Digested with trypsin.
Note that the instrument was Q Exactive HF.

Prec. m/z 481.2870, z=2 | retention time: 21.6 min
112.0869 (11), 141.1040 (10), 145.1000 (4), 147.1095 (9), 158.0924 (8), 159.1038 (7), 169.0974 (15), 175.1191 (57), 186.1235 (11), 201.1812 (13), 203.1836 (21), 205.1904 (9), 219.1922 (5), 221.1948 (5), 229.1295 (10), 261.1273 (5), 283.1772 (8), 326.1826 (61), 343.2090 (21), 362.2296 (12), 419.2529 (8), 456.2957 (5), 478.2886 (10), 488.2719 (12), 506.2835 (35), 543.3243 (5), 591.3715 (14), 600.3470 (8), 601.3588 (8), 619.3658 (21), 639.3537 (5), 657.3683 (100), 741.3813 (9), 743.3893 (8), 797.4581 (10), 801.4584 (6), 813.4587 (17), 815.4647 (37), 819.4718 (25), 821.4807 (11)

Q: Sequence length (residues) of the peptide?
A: Residues: 7.

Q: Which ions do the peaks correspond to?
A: 175.1191 [y1 +R] | 343.2090 [y3 +PA] | 456.2957 [y4 +L] | 543.3243 [y5 +S] | 600.3470 [y6 +G] | 362.2296 [b1 +(itraq8)-G] | 419.2529 [b2 +G] | 506.2835 [b3 +S] | 619.3658 [b4 +L] | 158.0924 [y1-NH3] | 229.1295 [y2-NH3] | 326.1826 [y3-NH3] | 488.2719 [b3-H2O] | 601.3588 [b4-H2O] | 478.2886 [a3] | 591.3715 [a4] | 169.0974 [internal PA] | 112.0869 [Imm-R-NH3]

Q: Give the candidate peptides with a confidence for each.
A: (itraq8)-GGSLPAR
Posterior probability: 99%
Also possible: none found

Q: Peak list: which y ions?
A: y1, y3, y4, y5 and y6.

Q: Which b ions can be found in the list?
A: b1, b2, b3 and b4.

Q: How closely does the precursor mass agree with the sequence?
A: The calculated m/z is 481.2902, so the error is -6.7 ppm.